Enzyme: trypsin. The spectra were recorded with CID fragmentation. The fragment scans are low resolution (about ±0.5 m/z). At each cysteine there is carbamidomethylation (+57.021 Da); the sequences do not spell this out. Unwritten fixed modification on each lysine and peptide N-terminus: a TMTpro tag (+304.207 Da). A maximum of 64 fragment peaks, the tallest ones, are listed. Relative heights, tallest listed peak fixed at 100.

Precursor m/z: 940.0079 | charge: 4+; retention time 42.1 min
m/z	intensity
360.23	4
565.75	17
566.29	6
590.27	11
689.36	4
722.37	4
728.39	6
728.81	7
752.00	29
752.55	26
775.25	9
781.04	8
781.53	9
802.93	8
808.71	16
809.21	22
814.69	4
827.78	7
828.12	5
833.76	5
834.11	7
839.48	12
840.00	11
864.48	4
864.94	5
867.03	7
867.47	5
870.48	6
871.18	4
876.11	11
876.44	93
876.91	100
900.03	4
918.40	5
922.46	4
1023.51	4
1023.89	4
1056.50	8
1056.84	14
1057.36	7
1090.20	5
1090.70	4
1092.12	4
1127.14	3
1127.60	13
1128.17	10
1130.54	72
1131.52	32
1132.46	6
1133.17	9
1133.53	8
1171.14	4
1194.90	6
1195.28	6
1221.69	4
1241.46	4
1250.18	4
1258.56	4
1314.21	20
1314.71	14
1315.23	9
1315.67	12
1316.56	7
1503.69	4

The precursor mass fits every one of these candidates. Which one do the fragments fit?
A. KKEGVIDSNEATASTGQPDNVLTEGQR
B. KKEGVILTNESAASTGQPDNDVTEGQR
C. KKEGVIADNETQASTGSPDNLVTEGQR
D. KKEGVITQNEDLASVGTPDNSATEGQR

Selected: B, KKEGVILTNESAASTGQPDNDVTEGQR.

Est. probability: 99%
Explained peaks: 360.23 (y3 +GQR), 590.27 (y5 +TE), 689.36 (y6 +V), 918.40 (y8 +ND), 1130.54 (y10 +PD), 565.75 (y10(2+)), 1258.56 (y11 +Q), 1503.69 (y14 +STG), 752.55 (y14(2+)), 867.03 (y17(2+) +SAA), 1092.12 (b12(2+)), 1128.17 (b13(2+) +A), 1171.14 (b14(2+) +S), 781.53 (b14(3+)), 1250.18 (b16(2+) +TG), 1314.21 (b17(2+) +Q), 876.91 (b17(3+)), 1056.84 (b11(2+) or b22(3+)), 1131.52 (y10 M+1)